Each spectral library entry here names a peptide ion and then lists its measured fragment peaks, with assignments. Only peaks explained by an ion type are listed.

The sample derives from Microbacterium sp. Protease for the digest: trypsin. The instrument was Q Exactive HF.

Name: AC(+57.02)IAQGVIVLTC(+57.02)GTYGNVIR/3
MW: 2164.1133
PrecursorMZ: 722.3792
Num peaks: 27
158.091 6 y1-NH3
175.119 59 y1
185.165 23 int VI-CO
204.081 17 a2
213.160 17 int VI
215.139 6 int LT
232.075 100 b2
262.085 13 int TC(+57.02)
270.182 16 int GVI
285.155 14 int QGV
288.204 29 y2
319.106 6 int TC(+57.02)G
345.158 35 b3
356.194 6 int AQGV
387.271 6 y3
558.336 56 y5
700.347 30 b7
813.428 33 b8
822.442 23 y7
879.467 89 y8
912.494 21 b9
1039.501 88 y9
1122.529 6 y10-H2O
1140.544 79 y10
1235.629 7 y11-H2O
1253.625 36 y11
1334.695 6 y12-H2O
Confidence: almost certain

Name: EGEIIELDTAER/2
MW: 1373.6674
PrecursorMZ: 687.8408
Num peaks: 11
102.055 15 a1
169.061 17 b2-H2O
175.119 100 y1
298.102 16 b3-H2O
304.161 15 y2
316.114 28 b3
476.244 16 y4
591.270 15 y5
704.361 22 y6
833.399 51 y7
946.482 36 y8
Confidence: almost certain

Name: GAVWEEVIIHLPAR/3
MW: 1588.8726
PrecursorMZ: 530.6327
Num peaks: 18
110.072 27 immonium H
129.066 17 b2
159.092 100 immonium W
175.119 32 y1
201.123 10 int EV-CO
228.134 11 b3
229.119 16 int EV
259.092 16 int EE
316.129 28 int WE
343.208 58 y3
358.161 11 int EEV
445.174 13 int WEE
456.293 34 y4
593.354 64 y5
706.435 54 y6
819.517 14 y7
1047.623 9 y9
1048.627 10 y9 M+1
Confidence: almost certain

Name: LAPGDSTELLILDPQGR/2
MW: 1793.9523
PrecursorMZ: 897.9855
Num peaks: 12
157.133 6 a2
175.119 7 y1
270.109 24 int PGD
457.252 100 y4
572.280 19 y5
685.370 25 y6
798.447 27 y7
884.435 5 b9
911.530 20 y8
1024.612 18 y9
1153.661 17 y10
1254.720 5 y11
Confidence: almost certain